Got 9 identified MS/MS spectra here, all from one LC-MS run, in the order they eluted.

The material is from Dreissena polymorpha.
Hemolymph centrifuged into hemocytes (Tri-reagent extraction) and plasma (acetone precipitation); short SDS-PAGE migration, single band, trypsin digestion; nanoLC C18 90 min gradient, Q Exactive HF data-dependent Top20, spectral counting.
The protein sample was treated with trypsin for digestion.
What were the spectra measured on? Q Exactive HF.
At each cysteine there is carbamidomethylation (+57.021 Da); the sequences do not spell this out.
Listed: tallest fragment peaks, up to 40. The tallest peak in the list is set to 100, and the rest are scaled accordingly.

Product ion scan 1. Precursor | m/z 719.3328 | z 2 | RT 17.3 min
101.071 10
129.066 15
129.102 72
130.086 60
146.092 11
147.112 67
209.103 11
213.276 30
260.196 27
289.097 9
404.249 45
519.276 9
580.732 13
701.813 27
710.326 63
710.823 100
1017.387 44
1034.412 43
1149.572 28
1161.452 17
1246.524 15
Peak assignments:
- 101.071: a1
- 129.102: y1-H2O
- 130.086: y1-NH3
- 147.112: y1
- 260.196: y2
- 289.097: b2
- 404.249: y4
- 519.276: y5
- 580.732: b10-H2O^2
- 710.326: precursor-H2O^2
- 710.823: precursor-NH3^2
- 1017.387: b8-NH3
- 1034.412: b8
- 1149.572: y10
Shortlist: {"QCTCNRVDGSLK": "very likely"}

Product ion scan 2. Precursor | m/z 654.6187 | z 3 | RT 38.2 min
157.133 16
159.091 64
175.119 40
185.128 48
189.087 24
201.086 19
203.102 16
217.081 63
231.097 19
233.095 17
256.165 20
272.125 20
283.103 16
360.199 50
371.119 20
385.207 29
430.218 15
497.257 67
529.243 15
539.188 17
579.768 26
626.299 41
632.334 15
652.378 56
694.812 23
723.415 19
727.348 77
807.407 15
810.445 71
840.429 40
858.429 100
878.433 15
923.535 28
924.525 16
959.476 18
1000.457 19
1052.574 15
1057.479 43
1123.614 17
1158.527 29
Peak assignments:
- 159.091: imm W
- 175.119: y1
- 203.102: int(TE-CO)
- 231.097: int(TE)
- 283.103: b3-H2O
- 360.199: y3
- 371.119: b4-NH3
- 497.257: y4
- 529.243: y9^2
- 579.768: y10^2
- 626.299: y5
- 694.812: y12^2
- 727.348: y6
- 840.429: y7
- 1000.457: y8
- 1057.479: y9
- 1158.527: y10
Shortlist: {"QGDSWTETGCLTEHGQR": "near certain"}

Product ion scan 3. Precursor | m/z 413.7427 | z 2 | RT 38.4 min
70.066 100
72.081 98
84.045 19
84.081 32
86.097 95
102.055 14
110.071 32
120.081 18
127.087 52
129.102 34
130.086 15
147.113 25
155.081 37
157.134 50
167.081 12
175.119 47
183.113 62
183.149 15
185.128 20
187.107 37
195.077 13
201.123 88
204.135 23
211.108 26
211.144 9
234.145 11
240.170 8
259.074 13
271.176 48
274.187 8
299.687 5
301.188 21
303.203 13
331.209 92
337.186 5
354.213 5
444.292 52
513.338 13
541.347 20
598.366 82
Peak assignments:
- 70.066: imm P
- 72.081: imm V
- 84.045: imm E-H2O
- 86.097: imm L/I
- 102.055: a1
- 127.087: int(GP-CO)
- 155.081: int(GP)
- 175.119: y1
- 183.149: int(PL-CO)
- 201.123: a2
- 211.108: b2-H2O
- 211.144: int(PL)
- 271.176: y5^2
- 274.187: y2
- 299.687: y6^2
- 331.209: y3
- 444.292: y4
- 541.347: y5
- 598.366: y6
Shortlist: {"EVGPLGVR": "near certain"}

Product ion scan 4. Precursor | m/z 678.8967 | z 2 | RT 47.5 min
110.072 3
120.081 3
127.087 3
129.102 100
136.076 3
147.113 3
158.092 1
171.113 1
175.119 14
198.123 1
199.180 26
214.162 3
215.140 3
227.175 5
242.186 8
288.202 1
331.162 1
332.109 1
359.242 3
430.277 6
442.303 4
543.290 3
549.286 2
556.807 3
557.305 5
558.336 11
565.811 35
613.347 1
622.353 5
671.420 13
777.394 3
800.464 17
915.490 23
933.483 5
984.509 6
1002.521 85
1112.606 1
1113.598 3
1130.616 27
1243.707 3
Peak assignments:
- 158.092: y1-NH3
- 175.119: y1
- 199.180: a2
- 227.175: b2
- 242.186: int(LK)
- 288.202: y2
- 331.162: int(KSD)
- 332.109: int(SDE)
- 359.242: y3
- 430.277: y4
- 442.303: b4
- 556.807: y10-H2O^2
- 558.336: y5
- 565.811: y10^2
- 613.347: y11-H2O^2
- 622.353: y11^2
- 671.420: y6
- 800.464: y7
- 915.490: y8
- 984.509: y9-H2O
- 1002.521: y9
- 1112.606: y10-H2O
- 1113.598: y10-NH3
- 1130.616: y10
- 1243.707: y11
Shortlist: {"LLKSDEIQAALR": "near certain"}

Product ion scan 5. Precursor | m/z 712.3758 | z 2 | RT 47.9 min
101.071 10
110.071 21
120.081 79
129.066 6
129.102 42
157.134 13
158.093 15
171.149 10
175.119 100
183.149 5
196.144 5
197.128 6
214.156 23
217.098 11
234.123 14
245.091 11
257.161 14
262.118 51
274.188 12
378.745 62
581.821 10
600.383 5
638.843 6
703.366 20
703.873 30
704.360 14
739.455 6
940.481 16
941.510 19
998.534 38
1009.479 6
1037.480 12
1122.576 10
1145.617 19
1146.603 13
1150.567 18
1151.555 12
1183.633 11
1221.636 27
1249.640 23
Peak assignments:
- 120.081: imm F
- 158.093: y1-NH3
- 175.119: y1
- 234.123: a2
- 245.091: b2-NH3
- 257.161: y2-NH3
- 262.118: b2
- 274.188: y2
- 378.745: y6^2
- 581.821: y10^2
- 600.383: y5
- 638.843: y11^2
- 703.366: precursor-H2O^2
- 703.873: precursor-H2O^2 iso1
- 739.455: y6-NH3
- 941.510: y8-NH3
- 998.534: y9-NH3
- 1037.480: b9
- 1122.576: a10
- 1145.617: y10-NH3
- 1150.567: b10
- 1221.636: a11
- 1249.640: b11
Shortlist: {"FNFGSDRNVIVR": "near certain"}

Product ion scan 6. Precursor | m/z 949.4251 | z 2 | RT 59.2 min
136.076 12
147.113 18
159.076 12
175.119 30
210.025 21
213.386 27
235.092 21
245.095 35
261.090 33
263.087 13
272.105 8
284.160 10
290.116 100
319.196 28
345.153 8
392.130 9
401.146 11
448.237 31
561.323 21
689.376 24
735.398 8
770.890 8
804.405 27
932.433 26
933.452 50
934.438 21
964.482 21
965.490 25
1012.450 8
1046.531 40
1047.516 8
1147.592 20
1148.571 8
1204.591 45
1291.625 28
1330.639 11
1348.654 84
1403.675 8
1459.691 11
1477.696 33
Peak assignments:
- 147.113: y1
- 159.076: b2
- 235.092: int(MM-CO)
- 261.090: int(ME)
- 263.087: int(MM)
- 272.105: b3-H2O
- 290.116: b3
- 319.196: y3
- 392.130: int(MME)
- 448.237: y4
- 561.323: y5
- 689.376: y6
- 804.405: y7
- 933.452: y8
- 1046.531: y9
- 1147.592: y10
- 1204.591: y11
- 1291.625: y12
- 1330.639: y13-H2O
- 1348.654: y13
- 1459.691: y14-H2O
- 1477.696: y14
Shortlist: {"SAMMEGSGTLEDQLEATK": "very likely"}

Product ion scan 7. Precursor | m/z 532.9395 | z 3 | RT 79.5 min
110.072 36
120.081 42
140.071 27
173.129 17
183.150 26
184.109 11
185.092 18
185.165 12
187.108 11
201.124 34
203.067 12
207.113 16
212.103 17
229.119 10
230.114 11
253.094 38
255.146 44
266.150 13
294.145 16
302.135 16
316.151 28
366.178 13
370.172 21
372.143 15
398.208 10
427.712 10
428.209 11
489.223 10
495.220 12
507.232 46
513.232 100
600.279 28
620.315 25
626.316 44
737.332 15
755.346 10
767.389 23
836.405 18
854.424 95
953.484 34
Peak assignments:
- 110.072: imm H
- 120.081: imm F
- 173.129: int(TV-CO)
- 187.108: int(VS)
- 201.124: int(TV)
- 203.067: int(SD)
- 212.103: b2-H2O
- 229.119: int(DI)
- 230.114: b2
- 253.094: int(HD)
- 255.146: y2
- 302.135: int(VSD)
- 316.151: int(SDI)
- 366.178: int(LHD)
- 370.172: y3
- 398.208: b4-H2O
- 427.712: y7^2
- 489.223: y4-H2O
- 507.232: y4
- 513.232: b5-H2O
- 620.315: y5
- 626.316: b6-H2O
- 767.389: y6
- 836.405: y7-H2O
- 854.424: y7
- 953.484: y8
Shortlist: {"QTVSDIVSFLHDHV": "near certain"}

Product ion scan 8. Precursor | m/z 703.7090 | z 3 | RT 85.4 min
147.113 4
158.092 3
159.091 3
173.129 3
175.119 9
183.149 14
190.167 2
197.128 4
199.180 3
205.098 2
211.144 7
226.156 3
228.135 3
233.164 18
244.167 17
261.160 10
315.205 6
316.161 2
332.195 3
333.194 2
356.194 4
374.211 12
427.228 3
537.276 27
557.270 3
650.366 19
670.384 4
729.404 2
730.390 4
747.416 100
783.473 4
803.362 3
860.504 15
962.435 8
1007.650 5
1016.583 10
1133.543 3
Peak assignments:
- 158.092: y1-NH3
- 175.119: y1
- 183.149: int(LP-CO)
- 205.098: int(GF)
- 211.144: int(LP)
- 233.164: a2
- 261.160: b2
- 316.161: y3-NH3
- 332.195: b3
- 333.194: y3
- 374.211: y7^2
- 537.276: y5
- 650.366: y6
- 729.404: y7-H2O
- 730.390: y7-NH3
- 747.416: y7
- 860.504: y8
- 962.435: b10-H2O
- 1016.583: y10
- 1133.543: b12-NH3
Shortlist: {"FIAFDNGGGTLGVLPLGFTGR": "very likely"}

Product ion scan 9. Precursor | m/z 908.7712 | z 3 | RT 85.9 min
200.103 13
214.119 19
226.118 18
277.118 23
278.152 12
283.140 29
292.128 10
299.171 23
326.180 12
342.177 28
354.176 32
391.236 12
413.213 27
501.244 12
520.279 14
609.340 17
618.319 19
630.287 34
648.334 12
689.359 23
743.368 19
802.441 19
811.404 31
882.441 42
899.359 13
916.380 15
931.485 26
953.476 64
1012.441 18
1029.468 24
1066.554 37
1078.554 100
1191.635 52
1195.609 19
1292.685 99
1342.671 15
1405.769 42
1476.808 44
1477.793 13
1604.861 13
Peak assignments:
- 200.103: int(AGA)
- 226.118: int(PGA)
- 278.152: y2
- 283.140: int(PGAG)
- 299.171: b3
- 354.176: int(PGAGA)
- 391.236: y3
- 501.244: int(PGAGAF)
- 520.279: y4
- 648.334: y5
- 811.404: y6
- 882.441: y7
- 899.359: b8-NH3
- 916.380: b8
- 953.476: y8
- 1012.441: b9-NH3
- 1029.468: b9
- 1066.554: y9
- 1195.609: y10
- 1342.671: y11
Shortlist: {"NAIEDNCVLPGAGAFEIAAYQELMK": "near certain"}